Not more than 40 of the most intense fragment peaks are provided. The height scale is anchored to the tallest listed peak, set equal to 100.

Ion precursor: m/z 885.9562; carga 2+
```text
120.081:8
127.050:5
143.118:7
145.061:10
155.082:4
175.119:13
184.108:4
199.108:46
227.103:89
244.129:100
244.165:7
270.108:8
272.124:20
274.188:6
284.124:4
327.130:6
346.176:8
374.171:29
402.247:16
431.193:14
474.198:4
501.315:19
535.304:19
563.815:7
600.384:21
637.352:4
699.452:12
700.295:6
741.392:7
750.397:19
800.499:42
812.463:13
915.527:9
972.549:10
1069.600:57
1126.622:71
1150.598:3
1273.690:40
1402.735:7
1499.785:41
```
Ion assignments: imm. F at 120.081; a(1) at 145.061; int GP at 155.082; y(1) at 175.119; int PE-CO at 199.108; int PE at 227.103; a(2) at 244.129; int PGD at 270.108; b(2) at 272.124; y(2) at 274.188; int GPGD at 327.130; int PEF at 374.171; y(3) at 402.247; int PEFG at 431.193; y(4) at 501.315; y(10) 2+ at 535.304; y(11) 2+ at 563.815; y(5) at 600.384; y(12) 2+ at 637.352; y(6) at 699.452; y(14)-H2O 2+ at 741.392; y(14) 2+ at 750.397; y(7) at 800.499; y(8) at 915.527; y(9) at 972.549; y(10) at 1069.600; y(11) at 1126.622; y(12) at 1273.690; y(13) at 1402.735; y(14) at 1499.785
Best candidate: [Carbamidomethyl]-DVPEFGPGDTVVVQVR, probability 65% / D[Carbamidomethyl]VPEFGPGDTVVVQVR, probability 5%
Same sequence; the site is what is uncertain.

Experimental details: Sample: Methylomonas sp. The sample: strain: DH-1; material: cells; medium: nitrate mineral salts medium with 20% methane. Cleavage enzyme: trypsin. Mass spectrometer Q Exactive Plus, fragmentation HCD.